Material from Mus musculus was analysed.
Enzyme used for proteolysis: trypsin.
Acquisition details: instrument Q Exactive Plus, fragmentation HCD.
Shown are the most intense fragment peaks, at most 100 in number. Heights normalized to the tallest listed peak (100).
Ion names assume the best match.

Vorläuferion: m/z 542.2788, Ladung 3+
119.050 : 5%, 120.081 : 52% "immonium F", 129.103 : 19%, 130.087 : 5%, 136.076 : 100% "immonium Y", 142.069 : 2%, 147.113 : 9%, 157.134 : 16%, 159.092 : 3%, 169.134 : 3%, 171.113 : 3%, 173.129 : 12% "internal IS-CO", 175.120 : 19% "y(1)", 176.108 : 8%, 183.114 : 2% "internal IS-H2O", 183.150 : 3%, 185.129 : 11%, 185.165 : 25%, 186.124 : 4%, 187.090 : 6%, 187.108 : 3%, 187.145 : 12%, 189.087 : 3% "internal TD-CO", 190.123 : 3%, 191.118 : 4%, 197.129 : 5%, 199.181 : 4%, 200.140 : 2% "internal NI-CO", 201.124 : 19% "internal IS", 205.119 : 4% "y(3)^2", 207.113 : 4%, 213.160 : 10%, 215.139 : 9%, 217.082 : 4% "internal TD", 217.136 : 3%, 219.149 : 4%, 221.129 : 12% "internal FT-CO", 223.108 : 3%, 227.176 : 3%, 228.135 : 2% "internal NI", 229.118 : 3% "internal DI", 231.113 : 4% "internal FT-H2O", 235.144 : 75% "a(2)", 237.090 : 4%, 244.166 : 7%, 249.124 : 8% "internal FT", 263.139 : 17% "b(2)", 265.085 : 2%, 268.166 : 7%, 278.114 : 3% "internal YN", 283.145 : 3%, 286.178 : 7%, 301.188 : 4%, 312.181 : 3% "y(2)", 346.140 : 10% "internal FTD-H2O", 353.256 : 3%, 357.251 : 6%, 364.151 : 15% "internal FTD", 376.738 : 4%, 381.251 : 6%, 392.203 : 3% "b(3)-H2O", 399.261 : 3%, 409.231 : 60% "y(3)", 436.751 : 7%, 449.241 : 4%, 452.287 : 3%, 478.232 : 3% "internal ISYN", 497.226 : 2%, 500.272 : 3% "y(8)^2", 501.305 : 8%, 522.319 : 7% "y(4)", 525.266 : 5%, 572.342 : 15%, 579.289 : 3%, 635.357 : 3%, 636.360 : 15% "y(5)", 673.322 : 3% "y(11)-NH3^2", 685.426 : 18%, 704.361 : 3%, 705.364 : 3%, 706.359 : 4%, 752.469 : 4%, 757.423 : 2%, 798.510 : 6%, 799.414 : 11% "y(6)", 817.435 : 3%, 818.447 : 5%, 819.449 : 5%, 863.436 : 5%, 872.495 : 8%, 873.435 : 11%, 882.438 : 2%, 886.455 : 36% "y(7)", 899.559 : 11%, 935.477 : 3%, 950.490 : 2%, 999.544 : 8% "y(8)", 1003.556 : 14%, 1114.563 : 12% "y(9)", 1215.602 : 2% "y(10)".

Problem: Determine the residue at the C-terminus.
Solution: Arginine, i.e. R.

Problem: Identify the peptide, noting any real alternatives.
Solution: YVFTDISYNIPHR
Estimated confidence: very strong
Next best: nothing close
Probable second peptide in the scan: ALTLIAGSPLK, charge 2, m/z 542.34; its peaks: y(1) 147.113, b(2) 185.129, b(3) 286.178, y(3) 357.251, b(4) 399.261, y(5) 501.305, y(6) 572.342, y(7) 685.426, y(8) 798.510, y(9) 899.559